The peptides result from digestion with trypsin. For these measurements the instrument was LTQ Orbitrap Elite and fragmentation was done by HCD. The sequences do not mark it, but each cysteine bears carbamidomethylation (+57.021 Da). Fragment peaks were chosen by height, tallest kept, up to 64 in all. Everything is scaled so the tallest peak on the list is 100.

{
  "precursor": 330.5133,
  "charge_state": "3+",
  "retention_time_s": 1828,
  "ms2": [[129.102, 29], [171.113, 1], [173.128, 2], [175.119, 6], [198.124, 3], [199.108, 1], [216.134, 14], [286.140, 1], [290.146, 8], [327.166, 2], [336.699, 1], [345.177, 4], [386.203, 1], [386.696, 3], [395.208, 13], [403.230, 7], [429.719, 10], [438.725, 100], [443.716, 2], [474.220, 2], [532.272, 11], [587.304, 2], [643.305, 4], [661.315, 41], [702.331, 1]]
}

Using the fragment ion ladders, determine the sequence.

The precursor appears at m/z 330.5133 with charge 3+; its neutral mass is 988.518 Da.

Start at 19.018 (water plus a proton) and follow the y series from the C-terminus:
y1 175.119: +156.101 = R
y2 290.146: +115.027 = D
y3 403.230: +113.084 = L/I
y4 532.272: +129.042 = E
y5 661.315: +129.043 = E
Remaining mass between the last y ion and MH+: 328.21 = residues not identified by this step

Partial sequence: [328.21 Da]EELDR. Leu and Ile weigh the same, so both are written L.

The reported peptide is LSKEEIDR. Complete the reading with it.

328.21 Da is LSK, whose residues add up to 328.211.
Calculated mass 988.519 Da; observed 988.518 Da.

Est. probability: 99%
Fragment ions:
y7²⁺: 438.725
y5: 661.315
int SK: 216.134
y6²⁺: 395.208
y4: 532.272
y7-H2O²⁺: 429.719
y2: 290.146
y3: 403.230
y1: 175.119
int SKE: 345.177
y5-H2O: 643.305
int SK-H2O: 198.124
y6-NH3²⁺: 386.696
b5: 587.304
a2: 173.128
int SKEE: 474.220
int SKE-H2O: 327.166
y3-NH3: 386.203